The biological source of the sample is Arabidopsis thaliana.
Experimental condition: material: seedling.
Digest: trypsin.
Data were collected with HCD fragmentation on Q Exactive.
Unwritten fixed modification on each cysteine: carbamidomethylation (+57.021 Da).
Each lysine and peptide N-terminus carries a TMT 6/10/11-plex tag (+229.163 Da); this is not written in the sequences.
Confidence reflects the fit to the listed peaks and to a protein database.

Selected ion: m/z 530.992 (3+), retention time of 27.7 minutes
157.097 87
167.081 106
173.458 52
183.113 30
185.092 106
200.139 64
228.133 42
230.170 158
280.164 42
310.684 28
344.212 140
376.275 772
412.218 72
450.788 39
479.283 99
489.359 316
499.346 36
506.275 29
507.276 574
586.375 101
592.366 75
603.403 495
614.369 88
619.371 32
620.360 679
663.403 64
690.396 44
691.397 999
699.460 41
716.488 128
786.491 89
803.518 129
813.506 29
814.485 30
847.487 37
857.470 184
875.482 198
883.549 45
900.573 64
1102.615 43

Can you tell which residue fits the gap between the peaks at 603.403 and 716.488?
A gap of 113.085 fits leucine or isoleucine (L/I), residue mass 113.084.

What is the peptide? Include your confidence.
NYLAPSLNIK - 99%

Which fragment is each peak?
376.275 [y(1)], 489.359 [y(2)], 603.403 [y(3)], 716.488 [y(4)], 803.518 [y(5)], 900.573 [y(6)], 450.788 [y(6)^2+], 344.212 [b(1)], 507.276 [b(2)], 620.360 [b(3)], 691.397 [b(4)], 875.482 [b(6)], 1102.615 [b(8)], 586.375 [y(3)-NH3], 699.460 [y(4)-NH3], 786.491 [y(5)-NH3], 883.549 [y(6)-NH3], 857.470 [b(6)-H2O], 479.283 [a(2)], 592.366 [a(3)], 663.403 [a(4)], 847.487 [a(6)], 157.097 [int(PS-CO)], 167.081 [int(PS-H2O)], 185.092 [int(PS)], 200.139 [int(LN-CO)], 228.133 [int(LN)], 412.218 [int(PSLN)], 230.170 [cleaved tag]